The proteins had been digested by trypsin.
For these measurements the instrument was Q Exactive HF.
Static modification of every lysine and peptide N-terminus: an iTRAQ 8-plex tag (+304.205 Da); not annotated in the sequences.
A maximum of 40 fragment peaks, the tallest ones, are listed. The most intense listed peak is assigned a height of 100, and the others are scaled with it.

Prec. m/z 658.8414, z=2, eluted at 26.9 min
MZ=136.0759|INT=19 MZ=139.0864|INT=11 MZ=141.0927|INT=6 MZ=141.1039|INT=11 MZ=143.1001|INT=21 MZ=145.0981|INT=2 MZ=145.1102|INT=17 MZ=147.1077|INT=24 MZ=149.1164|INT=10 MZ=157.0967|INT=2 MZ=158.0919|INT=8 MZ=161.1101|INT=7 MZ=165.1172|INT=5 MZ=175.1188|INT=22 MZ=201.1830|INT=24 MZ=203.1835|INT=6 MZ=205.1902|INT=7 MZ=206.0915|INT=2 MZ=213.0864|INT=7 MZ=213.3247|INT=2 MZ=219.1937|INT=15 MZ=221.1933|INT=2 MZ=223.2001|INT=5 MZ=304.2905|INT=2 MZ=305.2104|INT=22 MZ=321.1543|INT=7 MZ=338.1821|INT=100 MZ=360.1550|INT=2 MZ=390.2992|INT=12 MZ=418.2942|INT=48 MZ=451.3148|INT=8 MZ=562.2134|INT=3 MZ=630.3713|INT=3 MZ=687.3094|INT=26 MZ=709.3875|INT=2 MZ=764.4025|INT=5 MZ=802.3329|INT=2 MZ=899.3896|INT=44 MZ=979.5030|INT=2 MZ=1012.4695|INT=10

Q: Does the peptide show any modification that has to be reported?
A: None.

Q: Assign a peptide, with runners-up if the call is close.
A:
1) IPDFSDYR: 0.99

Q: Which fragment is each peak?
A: 136.0759 Imm-Y, 158.0919 y1-NH3, 175.1188 y1, 213.0864 int PD, 305.2104 tag ion, 321.1543 y2-NH3, 338.1821 y2, 360.1550 int PDF, 390.2992 a1, 418.2942 b1, 562.2134 int PDFSD, 630.3713 b3, 687.3094 y5, 802.3329 y6, 899.3896 y7, 979.5030 b6

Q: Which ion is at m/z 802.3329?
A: The signal at m/z 802.3329 corresponds to y6, namely the last 6 residues (DFSDYR), charge 1+.

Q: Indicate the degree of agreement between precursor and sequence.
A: The error is -2.5 ppm, given a calculated m/z of 658.8430.

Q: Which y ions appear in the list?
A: y1, y2, y5, y6 and y7.

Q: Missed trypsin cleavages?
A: No.